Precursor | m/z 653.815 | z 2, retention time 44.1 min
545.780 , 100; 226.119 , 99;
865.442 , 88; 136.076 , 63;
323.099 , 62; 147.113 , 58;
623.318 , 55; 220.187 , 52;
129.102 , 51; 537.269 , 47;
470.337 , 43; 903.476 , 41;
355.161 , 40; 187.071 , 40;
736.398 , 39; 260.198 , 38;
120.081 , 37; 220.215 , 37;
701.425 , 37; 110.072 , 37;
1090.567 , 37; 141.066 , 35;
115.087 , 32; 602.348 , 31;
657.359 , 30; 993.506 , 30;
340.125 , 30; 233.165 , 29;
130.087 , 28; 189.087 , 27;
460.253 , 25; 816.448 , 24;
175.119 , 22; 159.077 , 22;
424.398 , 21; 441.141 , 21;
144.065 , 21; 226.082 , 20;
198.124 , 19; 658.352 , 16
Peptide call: DTPQEIYNQAK
Confidence: firm
Elemental formula: C56H87N15O21
Explained intensity: 43%
Organism: Drosophila melanogaster
Observed mass: 1305.615 Da
Stretches of unproven order: D1-T2, N8-A10
Ion assignments: y1-H2O = 129.10, y1-NH3 = 130.09, Y immonium = 136.08, y1 = 147.11, a2 = 189.09, internal PQE = 355.16, y4 = 460.25, y9-NH3^2+ = 537.27, y9^2+ = 545.78, y5 = 623.32, y6 = 736.40, y7 = 865.44, y8 = 993.51, y9 = 1090.57

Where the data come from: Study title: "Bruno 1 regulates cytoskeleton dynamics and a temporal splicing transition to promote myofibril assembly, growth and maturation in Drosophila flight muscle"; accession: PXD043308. The sample was prepared from Drosophila melanogaster. Recorded for this sample: material: flight muscle. The proteins were cleaved with trypsin. The mass spectrometer used was Q Exactive HF, with HCD as the fragmentation method.